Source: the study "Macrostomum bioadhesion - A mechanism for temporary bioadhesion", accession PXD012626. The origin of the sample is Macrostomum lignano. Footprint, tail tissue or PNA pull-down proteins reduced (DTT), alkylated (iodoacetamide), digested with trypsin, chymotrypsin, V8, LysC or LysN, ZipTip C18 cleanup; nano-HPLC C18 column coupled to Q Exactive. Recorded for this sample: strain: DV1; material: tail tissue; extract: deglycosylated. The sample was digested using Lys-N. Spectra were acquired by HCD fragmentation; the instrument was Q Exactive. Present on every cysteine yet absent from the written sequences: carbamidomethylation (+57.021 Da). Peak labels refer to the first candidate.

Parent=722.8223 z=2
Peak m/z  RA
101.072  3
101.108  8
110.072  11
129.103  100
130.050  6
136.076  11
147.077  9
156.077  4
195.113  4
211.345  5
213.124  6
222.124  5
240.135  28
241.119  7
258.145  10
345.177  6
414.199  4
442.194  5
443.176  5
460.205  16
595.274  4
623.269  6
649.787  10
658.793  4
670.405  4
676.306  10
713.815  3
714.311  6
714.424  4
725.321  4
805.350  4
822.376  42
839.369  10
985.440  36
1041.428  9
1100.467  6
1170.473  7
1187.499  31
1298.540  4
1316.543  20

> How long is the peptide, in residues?
It contains 12 residues.

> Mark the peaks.
101.07 [Q immonium]; 101.11 [a1]; 130.05 [y1-NH3]; 136.08 [Y immonium]; 147.08 [y1]; 240.14 [b2-H2O]; 241.12 [b2-NH3]; 258.15 [b2]; 345.18 [b3]; 442.19 [b7 2+]; 443.18 [b4-NH3]; 460.21 [b4]; 595.27 [a5]; 623.27 [b5]; 649.79 [b11 2+]; 676.31 [int PYRGSD]; 713.82 [p-H2O 2+]; 714.31 [p-NH3 2+]; 725.32 [y6]; 805.35 [y7-NH3]; 822.38 [y7]; 985.44 [y8]; 1100.47 [y9]; 1170.47 [y10-NH3]; 1187.50 [y10]; 1316.54 [y11]

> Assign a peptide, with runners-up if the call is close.
KESDYPYRGSDQ, almost certain

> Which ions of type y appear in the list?
y1, y6, y7, y8, y9, y10 and y11.

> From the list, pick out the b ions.
b2, b3, b4, b5, b7 and b11.